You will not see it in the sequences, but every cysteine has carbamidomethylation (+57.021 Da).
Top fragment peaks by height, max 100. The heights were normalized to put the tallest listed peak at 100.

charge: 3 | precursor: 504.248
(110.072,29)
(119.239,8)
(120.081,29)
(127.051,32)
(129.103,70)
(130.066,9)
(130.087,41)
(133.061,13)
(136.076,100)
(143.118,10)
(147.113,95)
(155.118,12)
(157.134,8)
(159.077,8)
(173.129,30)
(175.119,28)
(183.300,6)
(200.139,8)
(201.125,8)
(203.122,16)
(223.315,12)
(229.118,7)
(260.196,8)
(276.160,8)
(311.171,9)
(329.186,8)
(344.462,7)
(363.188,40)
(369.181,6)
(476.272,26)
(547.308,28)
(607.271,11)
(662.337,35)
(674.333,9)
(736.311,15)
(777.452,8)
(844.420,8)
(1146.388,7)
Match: KAEYDELDALSEK [0.99]
Modified residues: none
Theoretical neutral mass: 1509.7199 Da
Intensity explained: 68%
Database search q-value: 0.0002
Protein: DNA topoisomerase 2 (SMACR_01010, A0A8S8ZW60)
Protein positions: 1253-1265
Taxon: Sordaria macrospora
Observed mass: 1509.722 Da
What each peak is: y(1)+ (147.113) | y(2)+ (276.160) | y(3)+ (363.188) | y(4)+ (476.272) | y(5)+ (547.308) | y(6)+ (662.337) | b(2)+ (200.139) | b(3)+ (329.186) | b(5)+ (607.271) | b(6)+ (736.311) | y(1)-H2O+ (129.103) | y(1)-NH3+ (130.087) | y(2)-NH3++ (130.066) | b(3)-H2O+ (311.171) | int. LS-CO (173.129) | int. LS (201.125) | int. LD (229.118) | Y immonium (136.076)

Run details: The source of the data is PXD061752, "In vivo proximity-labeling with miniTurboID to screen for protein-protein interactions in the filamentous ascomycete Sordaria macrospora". Species: Sordaria macrospora. Experimental condition: material: mycelium, biotin affinity-enriched proteins; medium: Biomalt maize medium. The sample was digested using trypsin. Mass spectrometer used: Q Exactive HF. The software merged each recognised isotope cluster into one peak at charge 1.